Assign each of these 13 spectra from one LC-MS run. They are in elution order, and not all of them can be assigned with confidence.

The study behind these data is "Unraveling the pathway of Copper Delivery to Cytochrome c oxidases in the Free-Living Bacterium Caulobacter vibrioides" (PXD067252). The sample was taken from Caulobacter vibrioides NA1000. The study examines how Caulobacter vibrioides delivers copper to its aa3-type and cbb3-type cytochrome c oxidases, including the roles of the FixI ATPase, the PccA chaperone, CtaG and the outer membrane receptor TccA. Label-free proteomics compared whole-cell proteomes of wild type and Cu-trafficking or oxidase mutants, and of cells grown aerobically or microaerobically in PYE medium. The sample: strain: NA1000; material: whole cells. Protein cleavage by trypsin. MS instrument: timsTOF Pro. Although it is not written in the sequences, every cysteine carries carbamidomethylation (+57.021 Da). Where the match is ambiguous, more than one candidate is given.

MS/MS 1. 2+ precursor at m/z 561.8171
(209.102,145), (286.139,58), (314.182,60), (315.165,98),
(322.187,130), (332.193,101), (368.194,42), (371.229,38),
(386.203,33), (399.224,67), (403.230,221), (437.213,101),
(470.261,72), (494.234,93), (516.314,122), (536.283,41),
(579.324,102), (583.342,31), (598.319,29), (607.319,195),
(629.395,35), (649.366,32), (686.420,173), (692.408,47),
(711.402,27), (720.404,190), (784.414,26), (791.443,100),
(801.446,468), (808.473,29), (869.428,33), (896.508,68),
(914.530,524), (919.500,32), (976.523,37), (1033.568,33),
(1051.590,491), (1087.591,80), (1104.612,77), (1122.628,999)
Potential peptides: {"AHIDGLIAQGK": "firm"}
PTMs: none; Explained intensity: 88%; Backbone bonds with an ion: 10 of 10; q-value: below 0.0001; Protein: ATP synthase gamma chain (atpG, B8H5I1); Residues: 103-113; Measured neutral mass: 1121.620 Da
Annotated peaks:
  1122.628 precursor
  914.530 y9
  1051.590 y10
  801.446 y8
  403.230 y4
  607.319 b6
  720.404 b7
  686.420 y7
  209.102 b2
  322.187 b3
  516.314 y5
  579.324 a6
  437.213 b4
  332.193 y3
  791.443 b8
  315.165 y3-NH3
  494.234 b5
  399.224 int IDGL
  314.182 y3-H2O
  286.139 int IDG
  692.408 a7
  976.523 b10
  629.395 y6
  386.203 y4-NH3
  919.500 b9
  784.414 y8-NH3

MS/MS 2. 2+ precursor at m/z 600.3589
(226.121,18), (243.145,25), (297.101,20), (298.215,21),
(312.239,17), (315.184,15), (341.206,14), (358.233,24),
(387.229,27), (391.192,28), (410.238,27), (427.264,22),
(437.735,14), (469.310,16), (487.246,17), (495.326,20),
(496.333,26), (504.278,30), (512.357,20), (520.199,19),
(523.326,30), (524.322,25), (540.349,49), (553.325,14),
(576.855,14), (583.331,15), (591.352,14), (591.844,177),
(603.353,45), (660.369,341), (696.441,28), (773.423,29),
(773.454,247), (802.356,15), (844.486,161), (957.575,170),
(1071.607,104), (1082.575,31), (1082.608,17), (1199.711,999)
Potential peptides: {"KNLAIGVLSER": "firm"}
PTMs: none; Explained intensity: 88%; Backbone bonds with an ion: 8 of 10; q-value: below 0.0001; Protein: Glycosyltransferase family 1 protein (CCNA_03922, A0A0H3J1H3); Residues: 139-149; Measured neutral mass: 1198.703 Da
Annotated peaks:
  1199.711 precursor
  660.369 y6
  773.454 y7
  591.844 precursor-NH3++
  957.575 y9
  844.486 y8
  1071.607 y10
  540.349 b5
  603.353 y5
  504.278 y4
  523.326 b5-NH3
  696.441 b7
  391.192 y3
  410.238 b4-NH3
  387.229 y7++
  243.145 b2
  427.264 b4
  512.357 a5
  226.121 b2-NH3
  487.246 y4-NH3
  591.352 precursor-H2O++

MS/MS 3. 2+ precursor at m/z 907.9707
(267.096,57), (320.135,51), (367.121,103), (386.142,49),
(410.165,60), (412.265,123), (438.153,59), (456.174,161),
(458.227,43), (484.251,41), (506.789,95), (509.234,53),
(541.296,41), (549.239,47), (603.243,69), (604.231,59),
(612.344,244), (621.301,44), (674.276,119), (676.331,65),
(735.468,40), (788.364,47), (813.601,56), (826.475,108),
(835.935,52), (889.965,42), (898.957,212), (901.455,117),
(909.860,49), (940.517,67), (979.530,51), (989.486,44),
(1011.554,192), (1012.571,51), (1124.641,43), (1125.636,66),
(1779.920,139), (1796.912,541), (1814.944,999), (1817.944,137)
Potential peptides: {"QADSAFALANTIAEHKK": "good"}
PTMs: none; Explained intensity: 50%; Backbone bonds with an ion: 6 of 16; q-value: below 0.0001; Protein: O-succinylhomoserine sulfhydrylase (metZ, A0A0H3C9I9); Residues: 267-283; Measured neutral mass: 1813.927 Da
Annotated peaks:
  1814.944 precursor
  612.344 y5
  898.957 precursor-H2O++
  1011.554 y9
  456.174 b5-NH3
  412.265 y3
  674.276 b7-NH3
  826.475 y7
  603.243 b6-NH3
  940.517 y8
  1124.641 y10

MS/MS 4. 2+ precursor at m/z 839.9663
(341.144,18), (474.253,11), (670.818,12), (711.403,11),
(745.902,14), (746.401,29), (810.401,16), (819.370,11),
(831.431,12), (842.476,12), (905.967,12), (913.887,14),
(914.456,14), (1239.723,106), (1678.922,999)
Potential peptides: {"GLPGDLRPVGGGVSELR": "tentative"}
Measured neutral mass: 1677.918 Da
Annotated peaks:
  1678.922 precursor
  1239.723 y12
  746.401 y15-NH3++
  745.902 y15-H2O++

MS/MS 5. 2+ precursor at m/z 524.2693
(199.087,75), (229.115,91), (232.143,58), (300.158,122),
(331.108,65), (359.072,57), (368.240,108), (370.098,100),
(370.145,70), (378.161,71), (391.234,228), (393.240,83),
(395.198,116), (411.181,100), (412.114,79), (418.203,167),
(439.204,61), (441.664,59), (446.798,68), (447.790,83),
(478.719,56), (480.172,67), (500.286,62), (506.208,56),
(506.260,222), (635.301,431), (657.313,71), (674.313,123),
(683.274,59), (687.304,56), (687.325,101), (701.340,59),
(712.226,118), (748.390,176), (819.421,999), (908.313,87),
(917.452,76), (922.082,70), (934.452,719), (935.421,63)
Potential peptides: {"LDALEDPFK": "firm"}
PTMs: none; Explained intensity: 55%; Backbone bonds with an ion: 6 of 8; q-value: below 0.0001; Protein: Succinate dehydrogenase iron-sulfur subunit (CCNA_03641, A0A0H3CC40); Residues: 216-224; Measured neutral mass: 1046.524 Da
Annotated peaks:
  819.421 y7
  934.452 y8
  635.301 y5
  391.234 y3
  506.260 y4
  748.390 y6
  300.158 b3
  229.115 b2
  657.313 b6

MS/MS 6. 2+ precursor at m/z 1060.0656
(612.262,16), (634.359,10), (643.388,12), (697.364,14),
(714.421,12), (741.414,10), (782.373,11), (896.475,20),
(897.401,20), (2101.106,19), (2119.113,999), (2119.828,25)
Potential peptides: {"AASVGVGGVAGAGAGWHAGVAVAAR": "tentative"}
Measured neutral mass: 2118.117 Da
Annotated peaks:
  2119.113 precursor
  714.421 y8
  643.388 y7

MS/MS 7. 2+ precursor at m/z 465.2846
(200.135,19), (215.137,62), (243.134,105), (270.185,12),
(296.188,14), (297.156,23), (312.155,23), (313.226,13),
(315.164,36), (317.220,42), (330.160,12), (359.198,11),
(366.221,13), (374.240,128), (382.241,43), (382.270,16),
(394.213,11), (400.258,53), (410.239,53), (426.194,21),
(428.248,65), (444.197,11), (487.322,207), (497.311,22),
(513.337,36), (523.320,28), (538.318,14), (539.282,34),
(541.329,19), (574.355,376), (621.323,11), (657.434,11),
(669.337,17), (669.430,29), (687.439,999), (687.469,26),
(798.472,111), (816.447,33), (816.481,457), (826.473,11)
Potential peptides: {"LELSLGGIK": "firm"}
PTMs: none; Explained intensity: 80%; Backbone bonds with an ion: 6 of 8; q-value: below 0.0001; Protein: Small ribosomal subunit protein uS2 (rpsB, B8GWS3); Residues: 145-153; Measured neutral mass: 928.555 Da
Annotated peaks:
  687.439 y7
  816.481 y8
  574.355 y6
  487.322 y5
  374.240 y4
  798.472 y8-H2O
  243.134 b2
  215.137 a2
  317.220 y3
  315.164 int SLGG
  669.430 y7-H2O
  538.318 b5-H2O

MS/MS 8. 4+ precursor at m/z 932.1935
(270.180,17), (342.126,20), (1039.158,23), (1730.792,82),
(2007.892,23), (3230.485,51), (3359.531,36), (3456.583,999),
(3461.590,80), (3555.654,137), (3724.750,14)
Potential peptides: {"GIVPEDPTLRPASEAGQFEPEVEEEEEDFRAPR": "tentative"}
Measured neutral mass: 3724.745 Da
Annotated peaks:
  3456.583 y30
  3555.654 y31
  3230.485 y28
  3359.531 y29
  2007.892 y16
  1039.158 y27+++
  270.180 b3

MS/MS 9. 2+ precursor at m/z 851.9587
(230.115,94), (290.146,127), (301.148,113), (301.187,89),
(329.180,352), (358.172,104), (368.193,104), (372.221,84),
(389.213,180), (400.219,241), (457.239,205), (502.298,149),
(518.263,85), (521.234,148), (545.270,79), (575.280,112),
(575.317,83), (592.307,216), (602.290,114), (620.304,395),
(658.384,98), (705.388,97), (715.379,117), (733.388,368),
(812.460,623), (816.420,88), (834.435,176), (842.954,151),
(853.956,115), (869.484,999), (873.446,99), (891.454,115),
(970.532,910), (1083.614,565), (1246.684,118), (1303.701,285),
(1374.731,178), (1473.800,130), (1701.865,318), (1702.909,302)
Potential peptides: {"ASAVAGYLTGPGGVLVDR": "firm"}
PTMs: none; Explained intensity: 86%; Backbone bonds with an ion: 12 of 17; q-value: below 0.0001; Protein: Outer membrane protein (CCNA_00201, A0A0H3C5D4); Residues: 174-191; Measured neutral mass: 1701.903 Da
Annotated peaks:
  869.484 y9
  970.532 y10
  812.460 y8
  1083.614 y11
  620.304 b7
  733.388 b8
  329.180 b4
  1702.909 precursor
  1303.701 y13
  400.219 b5
  592.307 a7
  457.239 b6
  389.213 y3
  1374.731 y14
  834.435 b9
  842.954 precursor-H2O++
  502.298 y4
  1473.800 y15
  290.146 y2
  1246.684 y12
  715.379 b8-H2O
  891.454 b10
  602.290 b7-H2O
  873.446 b10-H2O
  658.384 y6
  705.388 a8
  230.115 b3
  301.187 a4
  816.420 b9-H2O
  372.221 a5

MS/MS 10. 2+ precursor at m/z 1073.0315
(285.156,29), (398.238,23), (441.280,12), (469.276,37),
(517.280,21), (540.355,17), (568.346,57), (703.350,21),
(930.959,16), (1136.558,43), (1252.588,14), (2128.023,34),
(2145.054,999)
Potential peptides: {"GVQLAVYYDAQHPWNIDR": "tentative", "GVQLAVYYDPQHAWNIDR": "speculative"}
The evidence is split between these peptides.
Measured neutral mass: 2144.048 Da
Annotated peaks under the best match:
  2145.054 precursor
  568.346 b6
  1136.558 y9
  469.276 b5
  285.156 b3
  398.238 b4
  517.280 y4
  703.350 y5
  930.959 y15++
  441.280 a5

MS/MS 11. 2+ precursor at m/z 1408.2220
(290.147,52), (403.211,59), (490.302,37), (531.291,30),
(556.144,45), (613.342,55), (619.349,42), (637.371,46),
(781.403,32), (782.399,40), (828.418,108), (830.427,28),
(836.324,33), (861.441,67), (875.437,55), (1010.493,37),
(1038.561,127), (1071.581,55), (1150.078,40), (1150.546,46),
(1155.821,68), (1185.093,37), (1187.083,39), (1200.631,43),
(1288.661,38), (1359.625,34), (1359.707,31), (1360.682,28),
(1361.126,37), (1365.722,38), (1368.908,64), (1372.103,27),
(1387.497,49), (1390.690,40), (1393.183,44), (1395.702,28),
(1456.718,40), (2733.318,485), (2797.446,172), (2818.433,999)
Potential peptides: {"FTVVATQNPIEQQGTYPLPEAQLDR": "good"}
PTMs: none; Explained intensity: 19%; Backbone bonds with an ion: 10 of 24; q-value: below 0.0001; Protein: MoxR-like ATPase (CCNA_00601, A0A0H3C7C5); Residues: 148-172; Measured neutral mass: 2814.429 Da
Annotated peaks:
  1038.561 y9
  828.418 y7
  861.441 b8
  1071.581 b10
  290.147 y2
  1200.631 b11
  619.349 b6
  1456.718 b13
  1185.093 y21++
  1359.707 y12
  531.291 y4

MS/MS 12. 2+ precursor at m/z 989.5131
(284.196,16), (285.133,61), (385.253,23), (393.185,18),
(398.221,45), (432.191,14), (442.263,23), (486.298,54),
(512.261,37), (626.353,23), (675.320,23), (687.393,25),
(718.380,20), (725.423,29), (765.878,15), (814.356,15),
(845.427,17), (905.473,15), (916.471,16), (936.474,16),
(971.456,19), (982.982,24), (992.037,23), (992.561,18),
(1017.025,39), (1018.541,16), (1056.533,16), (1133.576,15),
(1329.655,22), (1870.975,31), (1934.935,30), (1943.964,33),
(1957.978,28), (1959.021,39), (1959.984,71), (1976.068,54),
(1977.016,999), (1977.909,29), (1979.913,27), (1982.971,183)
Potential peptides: {"FHLNYGLLDYQGATPLR": "good"}
PTMs: none; Explained intensity: 14%; Backbone bonds with an ion: 8 of 16; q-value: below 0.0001; Protein: Uncharacterized protein CC_0911 (CC_0911, P33976); Residues: 458-474; Measured neutral mass: 1977.012 Da
Annotated peaks:
  285.133 b2
  486.298 y4
  398.221 b3
  512.261 b4
  385.253 y3
  675.320 b5
  845.427 b7
  1056.533 b9-NH3
  1133.576 y10
  905.473 y8

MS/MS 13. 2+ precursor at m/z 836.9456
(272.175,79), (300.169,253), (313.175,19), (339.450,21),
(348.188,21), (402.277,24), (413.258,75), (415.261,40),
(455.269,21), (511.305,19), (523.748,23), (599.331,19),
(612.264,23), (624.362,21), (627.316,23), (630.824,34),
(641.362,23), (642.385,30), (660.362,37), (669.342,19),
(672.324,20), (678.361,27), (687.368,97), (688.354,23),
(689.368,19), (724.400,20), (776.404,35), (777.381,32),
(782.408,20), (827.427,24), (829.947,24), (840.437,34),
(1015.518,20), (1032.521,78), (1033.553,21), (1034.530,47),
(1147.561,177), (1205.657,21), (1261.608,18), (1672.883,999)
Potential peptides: {"LWLLDGSLDEEKVR": "good"}
PTMs: none; Explained intensity: 75%; Backbone bonds with an ion: 6 of 13; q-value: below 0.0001; Protein: Uncharacterized protein (CCNA_01084, A0A0H3C8L3); Residues: 363-376; Measured neutral mass: 1671.877 Da
Annotated peaks:
  1672.883 precursor
  300.169 b2
  1147.561 y10
  687.368 y12++
  272.175 a2
  1032.521 y9
  413.258 b3
  660.362 y5
  630.824 y11++
  678.361 y12-H2O++
  402.277 y3
  641.362 b5
  1015.518 y9-NH3